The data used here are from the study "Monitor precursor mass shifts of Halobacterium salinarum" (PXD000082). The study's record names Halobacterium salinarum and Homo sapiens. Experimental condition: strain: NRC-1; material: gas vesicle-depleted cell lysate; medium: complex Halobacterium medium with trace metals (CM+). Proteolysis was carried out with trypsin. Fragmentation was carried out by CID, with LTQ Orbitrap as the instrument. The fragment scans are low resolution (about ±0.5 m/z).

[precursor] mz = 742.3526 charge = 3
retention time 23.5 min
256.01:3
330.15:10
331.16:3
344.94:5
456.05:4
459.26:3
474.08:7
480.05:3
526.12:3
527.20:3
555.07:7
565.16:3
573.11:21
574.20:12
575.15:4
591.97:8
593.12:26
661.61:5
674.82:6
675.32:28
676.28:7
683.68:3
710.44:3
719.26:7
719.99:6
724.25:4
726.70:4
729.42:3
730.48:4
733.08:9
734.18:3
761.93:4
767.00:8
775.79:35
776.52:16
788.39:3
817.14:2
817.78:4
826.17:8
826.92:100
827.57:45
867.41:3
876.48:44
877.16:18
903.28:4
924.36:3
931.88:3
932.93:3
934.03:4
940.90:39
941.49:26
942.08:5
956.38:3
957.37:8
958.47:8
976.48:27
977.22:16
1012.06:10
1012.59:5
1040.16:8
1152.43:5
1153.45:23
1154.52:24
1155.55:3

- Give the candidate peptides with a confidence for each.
  DSAAEVPVTHEGEDITDVNVK, probability 0.90

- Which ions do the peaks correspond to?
  * 256.01 = b3-H2O
* 344.94 = b4
* 456.05 = b5-H2O
* 459.26 = y4
* 474.08 = b5
* 573.11 = b6
* 675.32 = y6
* 676.28 = y6 13C
* 719.26 = b14(2+)
* 775.79 = b15(2+)
* 788.39 = y7
* 826.92 = y15(2+)
* 876.48 = y16(2+)
* 903.28 = y8
* 940.90 = y17(2+)
* 976.48 = y18(2+)
* 1012.06 = y19(2+)

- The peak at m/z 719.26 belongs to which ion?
  m/z 719.26, ion b14(2+), the first 14 residues (DSAAEVPVTHEGED), charge 2+.

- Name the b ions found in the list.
  b4, b5, b6, b14 and b15.